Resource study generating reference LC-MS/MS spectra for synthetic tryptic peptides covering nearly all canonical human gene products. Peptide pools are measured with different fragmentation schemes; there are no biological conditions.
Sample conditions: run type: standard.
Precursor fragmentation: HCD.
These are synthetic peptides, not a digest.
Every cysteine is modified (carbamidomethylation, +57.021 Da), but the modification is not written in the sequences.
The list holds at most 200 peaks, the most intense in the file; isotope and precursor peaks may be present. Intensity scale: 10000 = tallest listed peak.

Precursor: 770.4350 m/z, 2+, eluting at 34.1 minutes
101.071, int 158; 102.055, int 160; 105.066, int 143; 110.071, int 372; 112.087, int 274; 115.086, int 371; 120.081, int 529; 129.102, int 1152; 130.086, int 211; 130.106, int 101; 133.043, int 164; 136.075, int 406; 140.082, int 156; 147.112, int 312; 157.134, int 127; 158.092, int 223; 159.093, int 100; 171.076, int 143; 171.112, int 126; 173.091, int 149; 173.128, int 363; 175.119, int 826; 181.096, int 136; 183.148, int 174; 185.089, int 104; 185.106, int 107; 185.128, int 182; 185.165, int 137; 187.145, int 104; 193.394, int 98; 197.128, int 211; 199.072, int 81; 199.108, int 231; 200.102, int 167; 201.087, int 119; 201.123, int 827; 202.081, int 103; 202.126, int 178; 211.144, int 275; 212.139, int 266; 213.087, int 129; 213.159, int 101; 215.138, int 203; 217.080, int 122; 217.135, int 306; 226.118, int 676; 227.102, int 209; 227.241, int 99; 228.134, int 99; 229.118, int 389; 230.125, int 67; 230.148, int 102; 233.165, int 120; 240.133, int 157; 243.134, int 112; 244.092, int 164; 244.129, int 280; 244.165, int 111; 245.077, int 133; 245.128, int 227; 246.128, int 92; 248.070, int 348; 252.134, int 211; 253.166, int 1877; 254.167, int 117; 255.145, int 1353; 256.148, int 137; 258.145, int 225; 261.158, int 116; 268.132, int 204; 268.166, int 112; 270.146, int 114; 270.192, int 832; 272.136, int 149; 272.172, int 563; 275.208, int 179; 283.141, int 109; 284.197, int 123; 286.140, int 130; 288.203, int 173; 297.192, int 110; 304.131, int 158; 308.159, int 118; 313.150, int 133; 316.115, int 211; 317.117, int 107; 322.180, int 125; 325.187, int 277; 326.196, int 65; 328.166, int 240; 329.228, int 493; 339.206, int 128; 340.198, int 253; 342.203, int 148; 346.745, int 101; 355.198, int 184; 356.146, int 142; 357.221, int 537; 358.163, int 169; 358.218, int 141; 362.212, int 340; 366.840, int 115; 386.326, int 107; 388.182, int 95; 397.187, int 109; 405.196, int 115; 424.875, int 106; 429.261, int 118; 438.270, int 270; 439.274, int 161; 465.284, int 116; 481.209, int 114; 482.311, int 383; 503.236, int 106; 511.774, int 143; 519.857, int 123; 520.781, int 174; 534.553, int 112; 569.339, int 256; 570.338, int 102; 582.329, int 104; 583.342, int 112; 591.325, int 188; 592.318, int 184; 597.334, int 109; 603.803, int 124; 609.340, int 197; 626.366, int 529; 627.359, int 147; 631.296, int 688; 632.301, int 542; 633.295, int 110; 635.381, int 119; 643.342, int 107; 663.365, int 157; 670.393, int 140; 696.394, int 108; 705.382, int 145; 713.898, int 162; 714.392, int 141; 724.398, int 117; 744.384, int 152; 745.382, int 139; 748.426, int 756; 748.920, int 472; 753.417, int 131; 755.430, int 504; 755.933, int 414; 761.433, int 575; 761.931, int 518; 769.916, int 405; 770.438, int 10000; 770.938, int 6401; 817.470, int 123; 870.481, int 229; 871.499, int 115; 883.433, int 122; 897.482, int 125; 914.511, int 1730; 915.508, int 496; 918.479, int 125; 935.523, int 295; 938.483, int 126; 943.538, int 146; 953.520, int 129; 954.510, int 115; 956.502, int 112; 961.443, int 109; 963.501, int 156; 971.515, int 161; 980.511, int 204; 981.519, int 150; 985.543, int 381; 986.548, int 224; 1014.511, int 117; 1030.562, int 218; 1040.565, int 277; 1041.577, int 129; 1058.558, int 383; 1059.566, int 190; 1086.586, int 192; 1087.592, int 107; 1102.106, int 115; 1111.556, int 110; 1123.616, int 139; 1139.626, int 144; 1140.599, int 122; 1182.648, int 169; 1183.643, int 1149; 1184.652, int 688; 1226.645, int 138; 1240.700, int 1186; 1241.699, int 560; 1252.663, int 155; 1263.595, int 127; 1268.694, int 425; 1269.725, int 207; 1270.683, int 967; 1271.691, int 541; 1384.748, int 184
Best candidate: LRSPTAPFTSPLPR (almost certain, 99%)
Modifications: none
Calculated monoisotopic mass: 1538.8569 Da
Precursor error: -1.0 ppm
Backbone bonds with an ion: 12 of 13
Precursor neutral mass: 1538.855 Da
Assigned peaks: 175.12 (y(1)), 272.17 (y(2)), 482.31 (y(4)), 569.34 (y(5)), 670.39 (y(6)), 817.47 (y(7)), 914.51 (y(8)), 985.54 (y(9)), 1086.59 (y(10)), 1183.64 (y(11)), 592.32 (y(11)²⁺), 1270.68 (y(12)), 713.90 (y(13)²⁺), 270.19 (b(2)), 357.22 (b(3)), 626.37 (b(6)), 362.21 (b(7)²⁺), 870.48 (b(8)), 971.52 (b(9)), 1058.56 (b(10)), 1268.69 (b(12)), 158.09 (y(1)-NH3), 255.15 (y(2)-NH3), 465.28 (y(4)-NH3), 897.48 (y(8)-NH3), 1252.66 (y(12)-H2O), 705.38 (y(13)-NH3²⁺), 253.17 (b(2)-NH3), 340.20 (b(3)-NH3), 609.34 (b(6)-NH3), 953.52 (b(9)-H2O), 954.51 (b(9)-NH3), 1040.57 (b(10)-H2O), 520.78 (b(10)-H2O²⁺), 329.23 (a(3)), 943.54 (a(9)), 1030.56 (a(10)), 1240.70 (a(12)), 761.43 (parent-H2O²⁺), 770.44 (parent²⁺), 171.11 (int. PT-CO), 173.09 (int. TA), 181.10 (int. PT-H2O), 183.15 (int. PL-CO), 199.11 (int. PT), 211.14 (int. PL), 217.14 (int. PF-CO), 245.13 (int. PF), 252.13 (int. PTA-H2O), 270.15 (int. PTA), 286.14 (int. SPT), 643.34 (int. PFTSPL), 112.09 (imm R-NH3), 120.08 (imm F), 254.17 (b(2)-NH3+i), 256.15 (y(2)-NH3+i), 570.34 (y(5)+i), 761.93 (parent-H2O²⁺+i), 770.94 (parent²⁺+i), 915.51 (y(8)+i), 986.55 (y(9)+i), 1041.58 (b(10)-H2O+i), 1059.57 (b(10)+i), 1087.59 (y(10)+i), 1184.65 (y(11)+i), 1241.70 (a(12)+i), 1271.69 (y(12)+i)